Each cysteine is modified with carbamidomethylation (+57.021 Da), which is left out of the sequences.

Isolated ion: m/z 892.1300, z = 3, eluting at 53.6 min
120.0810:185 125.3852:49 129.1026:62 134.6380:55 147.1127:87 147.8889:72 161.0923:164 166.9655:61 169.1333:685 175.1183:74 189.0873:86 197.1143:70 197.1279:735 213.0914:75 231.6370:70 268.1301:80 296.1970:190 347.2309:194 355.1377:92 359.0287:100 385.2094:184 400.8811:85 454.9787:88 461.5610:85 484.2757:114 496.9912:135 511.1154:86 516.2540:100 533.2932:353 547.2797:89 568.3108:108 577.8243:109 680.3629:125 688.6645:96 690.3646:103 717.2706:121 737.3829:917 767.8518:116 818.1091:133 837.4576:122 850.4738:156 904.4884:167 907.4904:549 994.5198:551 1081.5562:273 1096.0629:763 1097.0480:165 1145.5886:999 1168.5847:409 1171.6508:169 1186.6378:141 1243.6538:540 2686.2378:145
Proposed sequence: TSPVVYTRPAISSFSSSGIGFGESLK
Match probability: 99%
Theoretical neutral mass: 2673.3650 Da | Precursor mass error: +1.2 ppm | Neutral mass: 2673.368 Da | Residues whose order the peaks leave open: T1-S2, P3-V4, Y6-R8, P9-F14, G22-E23, S24-L25
Fragment matches:
147.1127  y1
347.2309  y3
533.2932  y5
680.3629  y6
737.3829  y7
850.4738  y8
907.4904  y9
994.5198  y10
1081.5562  y11
1168.5847  y12
1096.0629  y21++
1145.5886  y22++
1243.6538  y24++
189.0873  b2
385.2094  b4
484.2757  b5
904.4884  b8
129.1026  y1-H2O
268.1301  b3-H2O
161.0923  a2
169.1333  int. PV-CO
197.1279  int. PV
296.1970  int. PVV
120.0810  F immonium

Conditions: Sample organism: Homo sapiens. Fragmentation technique: HCD.